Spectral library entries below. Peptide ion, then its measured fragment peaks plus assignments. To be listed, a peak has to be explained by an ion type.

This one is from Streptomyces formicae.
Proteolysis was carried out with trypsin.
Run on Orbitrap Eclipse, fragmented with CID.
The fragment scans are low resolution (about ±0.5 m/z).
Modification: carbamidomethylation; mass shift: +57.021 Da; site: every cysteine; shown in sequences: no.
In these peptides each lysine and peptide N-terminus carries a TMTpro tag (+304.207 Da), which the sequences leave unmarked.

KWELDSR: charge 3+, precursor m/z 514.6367
262.16 38 y2
583.28 2 b4 2+
640.90 100 b5 2+
684.35 2 b6 2+
How sure: 99%

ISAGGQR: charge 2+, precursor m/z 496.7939
158.02 7 y1-NH3
175.04 6 y1
390.21 10 a1
418.30 52 b1
487.39 10 b2-H2O
487.79 100 precursor-H2O 2+
488.23 25 y5
505.30 9 b2
575.26 48 y6
818.48 38 b6
819.45 7 b6 M+1
How sure: 95%

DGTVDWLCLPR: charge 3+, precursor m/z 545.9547
159.09 18 Imm-W
255.11 28 y2-NH3
272.18 54 y2
329.68 11 y5 2+
385.24 40 y3
386.23 11 y3 M+1
422.71 17 y6 2+
480.23 24 y7 2+
489.73 100 b6 2+
527.30 14 y4-H2O
537.26 40 b7-H2O 2+
560.29 10 b3-H2O
578.31 21 b3
626.31 22 b8 2+
658.39 44 y5
677.36 33 b4
678.37 16 b4 M+1
682.81 16 b9 2+
792.41 83 b5
793.39 38 b5 M+1
844.42 10 y6
959.43 12 y7
978.49 34 b6
979.43 23 b6 M+1
How sure: 98%

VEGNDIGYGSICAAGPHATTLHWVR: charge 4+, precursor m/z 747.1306
404.33 11 b1
533.31 7 b2
612.24 29 y17 3+
637.83 21 y11 2+
666.46 18 y18 3+
673.32 5 y12 2+
685.50 38 y19 3+
708.84 7 y13 2+
788.84 29 y14 2+
819.42 49 b5
820.43 12 b5 M+1
845.39 11 y15 2+
856.49 6 b14 2+
888.91 18 y16 2+
917.43 63 y17 2+
932.49 20 b6
989.52 30 b7
990.50 8 b7 M+1
999.46 20 y18 2+
1027.48 100 y19 2+
How sure: 99%

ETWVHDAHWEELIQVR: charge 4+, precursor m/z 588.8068
402.21 20 y3
434.20 11 b1
511.80 40 y12 3+
515.37 37 y4
516.33 8 y4 M+1
532.98 58 b10 3+
535.22 14 b2
536.74 31 y8 2+ or b6 2+
572.29 9 b7 2+
575.83 100 b11 3+
628.42 18 y5
629.33 9 y5 M+1
640.77 69 b8 2+ or y10 2+
698.32 9 y11 2+
721.34 28 b3
722.24 9 b3 M+1
757.46 44 y6
758.43 20 y6 M+1
766.84 35 y12 2+
816.41 9 y13 2+
863.35 13 b11 2+
886.41 16 y7
887.45 9 y7 M+1
919.42 9 b12 2+
How sure: 99%

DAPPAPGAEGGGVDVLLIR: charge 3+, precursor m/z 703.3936
288.22 9 y2
401.29 38 y3
420.30 5 b1
491.26 22 b2
514.37 13 y4
564.47 9 y11 2+
584.27 6 b10 2+
612.80 10 b11 2+
641.32 14 b12 2+
676.89 81 y14 2+
685.31 11 b4
728.50 26 y6
729.43 5 y6 M+1
748.45 9 b14 2+
756.38 100 b5
757.40 24 b5 M+1
797.90 26 b15 2+
827.51 11 y7
854.42 42 b16 2+
884.60 16 y8
911.00 29 b17 2+
941.60 13 y9
967.50 25 b18 2+
981.51 6 b8
998.57 22 y10
999.60 10 y10 M+1
How sure: 99%